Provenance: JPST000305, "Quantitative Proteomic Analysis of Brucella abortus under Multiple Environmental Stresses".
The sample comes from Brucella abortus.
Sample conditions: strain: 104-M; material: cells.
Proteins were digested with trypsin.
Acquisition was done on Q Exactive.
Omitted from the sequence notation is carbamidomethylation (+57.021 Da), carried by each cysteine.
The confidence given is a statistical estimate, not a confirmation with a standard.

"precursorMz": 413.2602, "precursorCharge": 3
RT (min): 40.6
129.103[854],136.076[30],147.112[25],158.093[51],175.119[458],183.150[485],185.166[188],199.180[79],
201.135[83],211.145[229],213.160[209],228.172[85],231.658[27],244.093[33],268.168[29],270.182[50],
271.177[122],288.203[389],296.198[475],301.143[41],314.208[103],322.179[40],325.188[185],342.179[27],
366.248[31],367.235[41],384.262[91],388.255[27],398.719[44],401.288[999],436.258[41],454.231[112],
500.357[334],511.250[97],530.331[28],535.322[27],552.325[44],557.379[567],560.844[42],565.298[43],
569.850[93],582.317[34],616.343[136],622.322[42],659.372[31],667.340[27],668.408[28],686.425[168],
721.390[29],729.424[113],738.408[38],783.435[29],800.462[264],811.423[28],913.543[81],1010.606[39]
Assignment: VKPLNEGVLLR
Chance of being right: 0.99
Error: +2.7 ppm
Share of listed intensity explained: 63%
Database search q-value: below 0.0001
From protein: Riboflavin synthase (ribE, Q2YN92)
Species: Brucella abortus
Neutral mass: 1236.759 Da
Assigned peaks: 175.119 y1 | 288.203 y2 | 401.288 y3 | 500.357 y4 | 557.379 y5 | 686.425 y6 | 800.462 y7 | 913.543 y8 | 1010.606 y9 | 569.850 y10(2+) | 228.172 b2 | 738.408 b7 | 158.093 y1-NH3 | 271.177 y2-NH3 | 384.262 y3-NH3 | 668.408 y6-H2O | 783.435 y7-NH3 | 560.844 y10-H2O(2+) | 211.145 b2-NH3 | 535.322 b5-NH3 | 268.168 b5-NH3(2+) | 721.390 b7-NH3 | 185.166 int(VL-CO) | 213.160 int(VL) | 244.093 int(NE) | 270.182 int(GVL) | 325.188 int(PLN) | 454.231 int(PLNE) | 511.250 int(PLNEG)